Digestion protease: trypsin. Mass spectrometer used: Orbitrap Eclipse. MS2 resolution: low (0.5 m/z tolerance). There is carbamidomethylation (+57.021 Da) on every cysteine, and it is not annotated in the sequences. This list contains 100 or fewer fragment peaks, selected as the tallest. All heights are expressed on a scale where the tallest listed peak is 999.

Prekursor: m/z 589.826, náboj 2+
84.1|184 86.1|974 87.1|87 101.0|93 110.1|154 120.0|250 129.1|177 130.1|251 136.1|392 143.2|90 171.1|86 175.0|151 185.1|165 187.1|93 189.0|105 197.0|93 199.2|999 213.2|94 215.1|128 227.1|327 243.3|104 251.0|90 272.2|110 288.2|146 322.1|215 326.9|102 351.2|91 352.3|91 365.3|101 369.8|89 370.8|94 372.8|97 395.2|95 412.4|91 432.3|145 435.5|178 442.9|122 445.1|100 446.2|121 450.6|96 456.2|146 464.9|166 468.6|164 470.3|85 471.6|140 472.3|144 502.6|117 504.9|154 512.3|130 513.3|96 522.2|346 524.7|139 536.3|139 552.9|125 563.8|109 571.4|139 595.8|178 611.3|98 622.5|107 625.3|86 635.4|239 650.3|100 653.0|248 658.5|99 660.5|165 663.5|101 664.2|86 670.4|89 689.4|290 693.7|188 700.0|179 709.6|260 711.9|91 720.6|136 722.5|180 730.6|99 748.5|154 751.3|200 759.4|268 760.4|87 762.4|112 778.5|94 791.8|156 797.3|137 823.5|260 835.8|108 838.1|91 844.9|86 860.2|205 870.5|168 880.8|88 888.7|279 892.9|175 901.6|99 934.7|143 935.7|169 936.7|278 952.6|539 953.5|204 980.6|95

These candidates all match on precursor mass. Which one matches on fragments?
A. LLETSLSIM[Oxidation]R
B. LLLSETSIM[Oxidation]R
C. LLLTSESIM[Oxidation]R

Option: A; peptide: LLETSLSIM[Oxidation]R. Per candidate, the matched b and y ions number 10 for A, 6 for B and 7 for C.

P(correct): 0.99
Labelled peaks: 175.0 (y1), 322.1 (y2), 522.2 (y4), 635.4 (y5), 722.5 (y6), 823.5 (y7), 952.6 (y8), 227.1 (b2), 199.2 (a2), 953.5 (y8 isotope)